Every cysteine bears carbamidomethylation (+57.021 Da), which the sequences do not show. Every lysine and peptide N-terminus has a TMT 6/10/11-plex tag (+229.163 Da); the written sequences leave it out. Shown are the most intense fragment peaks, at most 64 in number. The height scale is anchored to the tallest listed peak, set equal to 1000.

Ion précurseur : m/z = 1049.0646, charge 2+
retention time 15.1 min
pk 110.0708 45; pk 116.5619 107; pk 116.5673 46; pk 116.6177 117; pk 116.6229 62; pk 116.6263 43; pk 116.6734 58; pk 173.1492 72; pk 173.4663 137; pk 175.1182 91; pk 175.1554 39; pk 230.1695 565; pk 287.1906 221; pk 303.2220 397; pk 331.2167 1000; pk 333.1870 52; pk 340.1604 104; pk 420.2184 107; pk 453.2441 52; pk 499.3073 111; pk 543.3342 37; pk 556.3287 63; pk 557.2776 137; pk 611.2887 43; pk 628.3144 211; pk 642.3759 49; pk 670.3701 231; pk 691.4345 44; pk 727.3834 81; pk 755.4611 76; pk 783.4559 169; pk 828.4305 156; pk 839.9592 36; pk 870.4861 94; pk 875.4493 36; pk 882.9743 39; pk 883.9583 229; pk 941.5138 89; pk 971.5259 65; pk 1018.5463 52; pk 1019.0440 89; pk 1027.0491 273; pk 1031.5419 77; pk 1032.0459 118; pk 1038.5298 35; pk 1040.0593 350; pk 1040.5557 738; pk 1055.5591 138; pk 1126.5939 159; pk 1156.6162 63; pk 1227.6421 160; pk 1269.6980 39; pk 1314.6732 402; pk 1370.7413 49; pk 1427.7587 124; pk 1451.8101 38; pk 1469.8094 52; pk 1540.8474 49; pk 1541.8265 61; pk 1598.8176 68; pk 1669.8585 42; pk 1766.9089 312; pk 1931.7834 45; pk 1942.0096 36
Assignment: TPAGNISTANLTVAHSASR
Est. probability: 0.99
Modifications: only the fixed ones | Calculated mass: 2096.1177 Da | Intensity explained: 80% | Bond coverage: 17 of 18 | Source protein: Inorganic pyrophosphatase (CTHT_0054290, G0SBP3) | Neutral mass: 2096.115 Da | Order not fixed by the main ion series: A17-S18
Ions assigned: 331.2167 b1 | 1040.5557 parent-NH3++ | 230.1695 cleaved tag | 1314.6732 y13 | 303.2220 a1 | 1040.0593 parent-H2O++ | 1766.9089 y18 | 670.3701 b5 | 883.9583 y18++ | 628.3144 y6 | 783.4559 b6 | 1227.6421 y12 | 1126.5939 y11 | 828.4305 y8 | 1055.5591 y10 | 557.2776 y5 | 1427.7587 y14 | 499.3073 b3 | 420.2184 y4 | 340.1604 internal PAGN | 870.4861 b7 | 175.1182 y1 | 941.5138 y9 | 727.3834 y7 | 755.4611 a6 | 1598.8176 y16 | 971.5259 b8 | 556.3287 b4 | 1156.6162 b10 | 1469.8094 b13 | 453.2441 internal PAGNI | 333.1870 y3 | 1370.7413 b12 | 642.3759 a5 | 1540.8474 b14 | 110.0708 imm. H | 611.2887 y6-NH3 | 1669.8585 y17 | 1269.6980 b11 | 882.9743 b16++ | 1451.8101 b13-H2O | 875.4493 y18-NH3++ | 1038.5298 y10-NH3

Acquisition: The biological source of the sample is Thermochaetoides thermophila. Conditions of this sample: strain: CGMCC 3.17990; material: mycelium; medium: CCM medium; time: 3 days growth; temperature: 30, 50 and 55 °C mixed in one TMT set; fraction: 2. The protein sample was treated with trypsin for digestion. Recorded with HCD fragmentation (instrument: Q Exactive Plus).